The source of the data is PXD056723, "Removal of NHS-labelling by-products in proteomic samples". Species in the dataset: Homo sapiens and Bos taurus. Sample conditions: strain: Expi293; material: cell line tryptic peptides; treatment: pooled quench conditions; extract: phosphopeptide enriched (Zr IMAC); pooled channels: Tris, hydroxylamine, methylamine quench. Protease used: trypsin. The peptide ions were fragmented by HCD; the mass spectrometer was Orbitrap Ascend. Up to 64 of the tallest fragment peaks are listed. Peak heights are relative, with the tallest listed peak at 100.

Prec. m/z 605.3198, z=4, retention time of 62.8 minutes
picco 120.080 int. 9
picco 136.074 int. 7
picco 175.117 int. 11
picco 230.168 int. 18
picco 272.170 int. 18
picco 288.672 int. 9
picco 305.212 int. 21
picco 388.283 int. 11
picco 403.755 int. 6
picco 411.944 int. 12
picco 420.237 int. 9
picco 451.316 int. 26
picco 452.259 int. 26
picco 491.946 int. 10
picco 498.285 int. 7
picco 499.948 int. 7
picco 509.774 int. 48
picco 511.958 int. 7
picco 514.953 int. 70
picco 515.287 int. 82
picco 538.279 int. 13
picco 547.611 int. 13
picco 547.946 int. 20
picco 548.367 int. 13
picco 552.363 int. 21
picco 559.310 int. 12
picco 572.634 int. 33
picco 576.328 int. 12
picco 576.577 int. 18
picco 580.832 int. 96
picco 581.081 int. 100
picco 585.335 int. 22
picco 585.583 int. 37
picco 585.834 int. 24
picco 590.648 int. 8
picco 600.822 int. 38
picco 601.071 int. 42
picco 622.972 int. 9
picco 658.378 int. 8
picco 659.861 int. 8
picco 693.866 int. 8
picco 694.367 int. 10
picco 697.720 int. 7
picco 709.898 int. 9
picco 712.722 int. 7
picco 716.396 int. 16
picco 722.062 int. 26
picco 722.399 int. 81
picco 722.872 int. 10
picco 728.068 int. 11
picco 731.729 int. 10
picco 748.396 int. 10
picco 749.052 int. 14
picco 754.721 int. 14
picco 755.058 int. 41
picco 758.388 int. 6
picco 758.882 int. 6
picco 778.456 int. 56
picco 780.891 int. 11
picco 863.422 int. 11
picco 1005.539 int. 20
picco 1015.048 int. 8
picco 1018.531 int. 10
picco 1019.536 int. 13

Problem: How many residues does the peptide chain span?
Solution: 15 residues in total.

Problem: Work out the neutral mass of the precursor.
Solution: Computed: 2417.250 Da. Method: (m/z − 1.00728) × 4.

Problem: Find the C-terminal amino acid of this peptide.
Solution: K (lysine).

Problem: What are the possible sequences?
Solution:
- [+304.2071]-DRVLDDVSIRS[+79.9663]PETK[+304.2071]: 0.90
- [+304.2071]-DRVLDDVS[+79.9663]IRSPETK[+304.2071]: 0.05
These differ only in where the modification sits.

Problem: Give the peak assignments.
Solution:
mz,ion
288.67,b(2)^2
305.21,intact tag
420.24,b(1)
451.32,y(1)
452.26,b(5)^2
491.95,b(10)^3
509.77,b(6)^2
547.61,b(11)^3
547.95,b(11)^3 13C
552.36,y(2)
559.31,b(7)^2
580.83,p-H3PO4^4
581.08,p-H3PO4^4 13C
600.82,p-H2O^4
601.07,p-NH3^4
622.97,b(13)^3
658.38,b(3)-NH3
758.39,y(10)^2
778.46,y(4)
1018.53,b(6)
1019.54,b(6) 13C